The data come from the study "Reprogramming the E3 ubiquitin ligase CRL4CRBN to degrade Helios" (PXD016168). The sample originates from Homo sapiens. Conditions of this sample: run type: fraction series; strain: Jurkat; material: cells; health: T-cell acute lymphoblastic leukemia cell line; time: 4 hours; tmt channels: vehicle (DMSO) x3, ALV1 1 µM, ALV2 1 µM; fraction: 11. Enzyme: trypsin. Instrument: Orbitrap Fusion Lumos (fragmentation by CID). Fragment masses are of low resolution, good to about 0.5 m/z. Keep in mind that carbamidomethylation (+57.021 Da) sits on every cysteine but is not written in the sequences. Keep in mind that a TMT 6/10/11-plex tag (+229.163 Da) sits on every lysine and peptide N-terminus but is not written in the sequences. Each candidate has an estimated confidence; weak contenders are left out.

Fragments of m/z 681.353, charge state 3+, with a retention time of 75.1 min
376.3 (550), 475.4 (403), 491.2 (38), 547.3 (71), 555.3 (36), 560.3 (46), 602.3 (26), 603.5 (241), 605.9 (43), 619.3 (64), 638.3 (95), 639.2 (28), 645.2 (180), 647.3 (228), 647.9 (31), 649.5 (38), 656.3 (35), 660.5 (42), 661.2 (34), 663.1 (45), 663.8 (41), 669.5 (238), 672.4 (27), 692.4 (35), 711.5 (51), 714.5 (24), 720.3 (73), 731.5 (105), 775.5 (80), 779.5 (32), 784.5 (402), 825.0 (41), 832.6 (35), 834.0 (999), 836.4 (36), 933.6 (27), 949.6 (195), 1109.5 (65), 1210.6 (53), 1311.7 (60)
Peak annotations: 376.3 -> y1, 475.4 -> y2, 547.3 -> y7++, 555.3 -> b7++, 603.5 -> y3, 605.9 -> b8++, 647.3 -> b9-H2O++, 656.3 -> b9++, 692.4 -> b3, 711.5 -> b10-H2O++, 714.5 -> y4-NH3, 720.3 -> b10++, 731.5 -> y4, 775.5 -> b11-H2O++, 779.5 -> b4, 784.5 -> b11++, 832.6 -> y5, 836.4 -> b5, 933.6 -> y6, 949.6 -> b6, 1109.5 -> b7, 1210.6 -> b8, 1311.7 -> b9
Putative peptide: M[Oxidation]EWSGICTTQQVK - 0.99
Modified residues: oxidation on M1 | Theoretical neutral mass: 2041.0378 Da | Explained intensity: 59% | Protein match: General transcription factor 3C polypeptide 4 (GTF3C4, Q9UKN8) | Species: Homo sapiens | Order taken from the database: M1-W3